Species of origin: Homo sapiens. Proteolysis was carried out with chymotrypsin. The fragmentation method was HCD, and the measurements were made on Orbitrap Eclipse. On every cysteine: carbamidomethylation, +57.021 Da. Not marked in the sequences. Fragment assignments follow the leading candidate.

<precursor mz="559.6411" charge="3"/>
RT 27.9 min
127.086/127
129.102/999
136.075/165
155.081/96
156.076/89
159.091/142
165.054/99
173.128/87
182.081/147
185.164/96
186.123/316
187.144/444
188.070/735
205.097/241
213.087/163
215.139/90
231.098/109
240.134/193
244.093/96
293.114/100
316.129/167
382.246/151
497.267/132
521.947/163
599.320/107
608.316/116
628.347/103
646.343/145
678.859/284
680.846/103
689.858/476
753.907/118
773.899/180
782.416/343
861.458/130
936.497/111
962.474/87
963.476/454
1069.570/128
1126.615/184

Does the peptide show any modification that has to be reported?
No, there is none to report.

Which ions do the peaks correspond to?
y(1) 182.081, y(7) 936.497, y(11)^2+ 646.343, y(12)^2+ 689.858, y(13)^2+ 753.907, y(14)^2+ 782.416, y(14)^3+ 521.947, b(7) 628.347, y(2)-NH3 293.114, y(12)-H2O^2+ 680.846, y(14)-NH3^2+ 773.899, b(6)-NH3 497.267, imm Y 136.075

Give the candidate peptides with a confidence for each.
IGKSGANINRIKDQY
Confidence: 0.99